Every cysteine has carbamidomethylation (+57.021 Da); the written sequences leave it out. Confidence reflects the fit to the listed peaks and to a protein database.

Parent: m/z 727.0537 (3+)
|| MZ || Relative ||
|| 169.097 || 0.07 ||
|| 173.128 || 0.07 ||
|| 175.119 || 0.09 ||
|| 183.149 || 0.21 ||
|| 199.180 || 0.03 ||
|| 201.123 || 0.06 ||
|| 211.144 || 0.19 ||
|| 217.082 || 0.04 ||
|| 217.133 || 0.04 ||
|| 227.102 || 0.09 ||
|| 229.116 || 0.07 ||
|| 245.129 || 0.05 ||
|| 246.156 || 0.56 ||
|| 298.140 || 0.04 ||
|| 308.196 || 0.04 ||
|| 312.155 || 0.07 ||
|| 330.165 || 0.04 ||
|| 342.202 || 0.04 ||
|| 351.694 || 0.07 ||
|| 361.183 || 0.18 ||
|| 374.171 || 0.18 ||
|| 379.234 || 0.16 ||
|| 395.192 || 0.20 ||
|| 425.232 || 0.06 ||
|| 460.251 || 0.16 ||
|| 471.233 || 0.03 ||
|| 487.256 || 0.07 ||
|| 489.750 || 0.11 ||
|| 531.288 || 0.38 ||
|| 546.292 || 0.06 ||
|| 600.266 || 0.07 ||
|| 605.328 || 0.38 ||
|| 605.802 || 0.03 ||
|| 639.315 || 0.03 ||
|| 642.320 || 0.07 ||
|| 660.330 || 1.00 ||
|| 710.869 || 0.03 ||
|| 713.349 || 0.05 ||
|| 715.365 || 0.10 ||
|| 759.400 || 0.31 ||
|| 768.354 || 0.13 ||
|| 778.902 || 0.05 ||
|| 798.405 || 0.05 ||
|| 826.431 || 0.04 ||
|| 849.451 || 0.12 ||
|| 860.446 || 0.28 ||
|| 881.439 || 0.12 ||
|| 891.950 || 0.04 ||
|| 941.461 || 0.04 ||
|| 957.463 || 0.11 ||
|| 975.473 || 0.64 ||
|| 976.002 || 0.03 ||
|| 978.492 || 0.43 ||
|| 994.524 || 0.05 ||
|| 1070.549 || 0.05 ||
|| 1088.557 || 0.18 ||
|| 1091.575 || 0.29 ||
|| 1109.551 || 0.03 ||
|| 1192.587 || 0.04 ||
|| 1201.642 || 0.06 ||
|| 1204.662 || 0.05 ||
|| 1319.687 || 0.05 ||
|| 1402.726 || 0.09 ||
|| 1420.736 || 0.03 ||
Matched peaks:
| m/z | ion |
|---|---|
| 660.330 | y(6) |
| 975.473 | y(9) |
| 246.156 | y(2) |
| 978.492 | b(9) |
| 531.288 | y(5) |
| 605.328 | b(6) |
| 759.400 | y(7) |
| 1091.575 | b(10) |
| 860.446 | y(8) |
| 183.149 | a(2) |
| 395.192 | internal PAPE |
| 211.144 | b(2) |
| 1088.557 | y(10) |
| 374.171 | internal EPF |
| 361.183 | y(3) |
| 379.234 | b(4) |
| 460.251 | y(4) |
| 849.451 | b(8) |
| 957.463 | y(9)-H2O |
| 715.365 | internal PFELLD |
| 227.102 | internal PE |
| 1402.726 | b(13)-H2O |
| 175.119 | y(1) |
| 487.256 | internal PFEL |
| 312.155 | internal LDT-H2O |
| 229.116 | internal LD |
| 642.320 | y(6)-H2O |
| 173.128 | internal TV-CO |
| 169.097 | internal PA |
| 600.266 | internal PEPFE |
| 201.123 | internal TV |
| 1201.642 | y(11) |
| 1319.687 | b(12) |
| 713.349 | internal PEPFEL |
| 1070.549 | y(10)-H2O |
| 1204.662 | b(11) |
| 778.902 | y(14)-H2O^2 |
| 245.129 | internal PF |
| 342.202 | internal LLD |
| 217.082 | internal DT |
| 308.196 | b(3) |
| 891.950 | y(16)-H2O^2 |
| 330.165 | internal LDT |
| 298.140 | internal APE |
| 217.133 | internal PF-CO |
| 639.315 | internal PAPEPF |
| 1420.736 | b(13) |
| 976.002 | y(18)-H2O^2 |
Sequence: PLPAPEPFELLDTVEAVDAR
Confidence in the match: strong, 90%
Other possibilities: none
Elemental formula: C99H155N23O32; Calculated monoisotopic mass: 2178.1208 Da; Error: +8.4 ppm; Bonds covered: 16 of 19; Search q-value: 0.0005; Precursor neutral mass: 2178.139 Da; Cleavage: one end was not made by the enzyme; Residues whose order the peaks leave open: P1-L2, P5-E6, P7-F8

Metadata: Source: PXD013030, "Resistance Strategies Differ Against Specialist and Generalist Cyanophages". Enzymatic digestion was performed using trypsin. For these measurements the instrument was Q Exactive and fragmentation was done by HCD.